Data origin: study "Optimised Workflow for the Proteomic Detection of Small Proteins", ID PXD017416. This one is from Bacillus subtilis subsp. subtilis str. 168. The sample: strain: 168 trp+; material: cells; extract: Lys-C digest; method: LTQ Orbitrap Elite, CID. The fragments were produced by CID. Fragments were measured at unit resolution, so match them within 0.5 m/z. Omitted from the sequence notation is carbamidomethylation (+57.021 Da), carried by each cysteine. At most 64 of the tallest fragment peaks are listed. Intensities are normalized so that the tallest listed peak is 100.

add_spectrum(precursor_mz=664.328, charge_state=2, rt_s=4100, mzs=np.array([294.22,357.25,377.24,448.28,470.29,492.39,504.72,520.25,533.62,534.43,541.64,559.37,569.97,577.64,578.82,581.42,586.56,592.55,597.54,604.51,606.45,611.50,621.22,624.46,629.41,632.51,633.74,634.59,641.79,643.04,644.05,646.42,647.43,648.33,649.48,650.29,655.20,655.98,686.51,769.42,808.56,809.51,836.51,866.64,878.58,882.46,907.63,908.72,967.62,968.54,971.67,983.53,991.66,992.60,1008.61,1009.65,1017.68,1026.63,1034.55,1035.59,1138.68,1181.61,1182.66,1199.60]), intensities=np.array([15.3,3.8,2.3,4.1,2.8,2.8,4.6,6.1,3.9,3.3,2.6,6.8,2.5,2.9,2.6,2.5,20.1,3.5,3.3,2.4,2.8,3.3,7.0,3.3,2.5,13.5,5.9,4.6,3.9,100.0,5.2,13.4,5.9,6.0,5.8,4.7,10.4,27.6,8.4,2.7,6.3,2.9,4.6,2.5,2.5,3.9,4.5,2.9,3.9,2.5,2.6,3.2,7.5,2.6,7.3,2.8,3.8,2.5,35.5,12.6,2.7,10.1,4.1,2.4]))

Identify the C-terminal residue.
Lysine, written K.

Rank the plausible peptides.
[Carbamyl]-LYTARCPEFK
Confidence: high

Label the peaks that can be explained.
294.22 -> y2, 520.25 -> y4, 836.51 -> y6, 1008.61 -> y8, 586.56 -> y9^2, 492.39 -> b4, 648.33 -> b5, 808.56 -> b6, 1034.55 -> b8, 1181.61 -> b9, 655.20 -> prec-H2O^2, 809.51 -> b6 isotope, 1009.65 -> y8 isotope, 1035.59 -> b8 isotope, 1182.66 -> b9 isotope

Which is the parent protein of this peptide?
ATP-dependent 6-phosphofructokinase (pfkA, O34529), residues 68 to 77.